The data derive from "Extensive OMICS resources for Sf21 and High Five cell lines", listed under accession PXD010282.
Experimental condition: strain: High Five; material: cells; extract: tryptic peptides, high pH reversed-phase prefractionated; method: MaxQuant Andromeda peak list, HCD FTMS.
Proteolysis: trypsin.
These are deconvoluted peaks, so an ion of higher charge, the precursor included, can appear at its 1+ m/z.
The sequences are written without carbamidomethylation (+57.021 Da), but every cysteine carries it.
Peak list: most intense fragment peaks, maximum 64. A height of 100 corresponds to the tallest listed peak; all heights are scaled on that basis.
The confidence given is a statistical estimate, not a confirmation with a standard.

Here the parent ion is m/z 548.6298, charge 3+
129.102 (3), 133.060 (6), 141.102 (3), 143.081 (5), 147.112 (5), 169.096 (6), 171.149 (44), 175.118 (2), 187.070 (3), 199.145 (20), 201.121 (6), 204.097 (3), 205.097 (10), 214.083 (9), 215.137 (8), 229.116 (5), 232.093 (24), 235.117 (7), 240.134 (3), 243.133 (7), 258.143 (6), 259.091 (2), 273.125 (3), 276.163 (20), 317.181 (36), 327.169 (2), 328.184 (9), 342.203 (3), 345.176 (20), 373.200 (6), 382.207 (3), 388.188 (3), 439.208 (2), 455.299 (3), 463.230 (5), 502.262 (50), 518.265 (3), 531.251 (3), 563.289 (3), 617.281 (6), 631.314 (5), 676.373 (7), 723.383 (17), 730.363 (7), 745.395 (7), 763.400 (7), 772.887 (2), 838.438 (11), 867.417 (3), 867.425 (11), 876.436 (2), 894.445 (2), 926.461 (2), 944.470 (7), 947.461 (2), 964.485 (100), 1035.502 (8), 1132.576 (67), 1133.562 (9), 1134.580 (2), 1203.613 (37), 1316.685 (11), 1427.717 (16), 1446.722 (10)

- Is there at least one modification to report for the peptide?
  No, none.

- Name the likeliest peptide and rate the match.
  VVEIAPAPHLDPETR
Conf.: 99%
Alternatives: nothing close

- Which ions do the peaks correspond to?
  - 141.102: int(AP-CO)
- 169.096: int(AP)
- 171.149: a2
- 175.118: y1
- 199.145: b2
- 201.121: int(VE-CO)
- 215.137: int(EI-CO)
- 229.116: int(VE)
- 235.117: int(PH)
- 240.134: int(APA)
- 243.133: int(EI)
- 276.163: y2
- 328.184: b3
- 342.203: int(VEI)
- 388.188: y3-NH3
- 463.230: int(PHLD)
- 502.262: y4
- 518.265: y9++
- 617.281: y5
- 631.314: int(PAPHLD)
- 723.383: y13++
- 730.363: y6
- 867.425: y7
- 947.461: y8-NH3
- 964.485: y8
- 1035.502: y9
- 1132.576: y10
- 1203.613: y11
- 1316.685: y12
- 1427.717: y13-H2O

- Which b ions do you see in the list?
  b2 and b3.

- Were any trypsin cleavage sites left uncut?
  No missed sites.